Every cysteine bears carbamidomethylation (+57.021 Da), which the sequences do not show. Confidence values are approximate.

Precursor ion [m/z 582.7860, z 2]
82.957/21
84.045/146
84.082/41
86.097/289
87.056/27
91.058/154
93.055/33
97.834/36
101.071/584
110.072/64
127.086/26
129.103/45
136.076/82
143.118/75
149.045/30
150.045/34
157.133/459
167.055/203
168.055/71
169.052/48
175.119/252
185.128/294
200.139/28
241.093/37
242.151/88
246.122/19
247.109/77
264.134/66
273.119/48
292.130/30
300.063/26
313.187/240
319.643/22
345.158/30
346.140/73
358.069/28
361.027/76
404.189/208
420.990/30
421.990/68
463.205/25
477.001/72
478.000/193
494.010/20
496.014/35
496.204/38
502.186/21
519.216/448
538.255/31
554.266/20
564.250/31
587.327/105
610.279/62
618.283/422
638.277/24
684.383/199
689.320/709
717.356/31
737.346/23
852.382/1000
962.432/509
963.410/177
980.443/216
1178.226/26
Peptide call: ALQYAVDNDR, probability 99%
Formula: C49H77N15O18 | Calculated mass: 1163.5571 Da | Bonds covered: 7 of 9 | Protein match: Isocitrate dehydrogenase [NADP] (icd, Q02NB5) | Location: 215-224 | Taxon: Pseudomonas aeruginosa
Matched peaks: 84.045 -> Q-NH3 immonium; 86.097 -> L/I immonium; 87.056 -> N immonium; 101.071 -> Q immonium; 136.076 -> Y immonium; 157.133 -> a_2; 175.119 -> y_1; 185.128 -> b_2; 242.151 -> int. LQ; 264.134 -> int. QY-CO; 273.119 -> y_2-NH3; 292.130 -> int. QY; 313.187 -> b_3; 404.189 -> y_3; 502.186 -> y_4-NH3; 519.216 -> y_4; 618.283 -> y_5; 689.320 -> y_6; 852.382 -> y_7; 962.432 -> y_8-H2O; 963.410 -> y_8-NH3; 980.443 -> y_8

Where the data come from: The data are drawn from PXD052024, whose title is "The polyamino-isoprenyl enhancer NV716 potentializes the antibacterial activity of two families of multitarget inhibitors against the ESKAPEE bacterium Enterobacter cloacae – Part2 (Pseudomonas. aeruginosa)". The biological material was derived from Pseudomonas aeruginosa BWHPSA046. Experimental condition: strain: PAO1; material: total cell lysate; extract: streptavidin enrichment of desthiobiotin-clicked proteins. Digest: trypsin. Instrument | Q Exactive Plus. Fragment peaks have been charge-reduced to 1+ wherever their charge could be determined.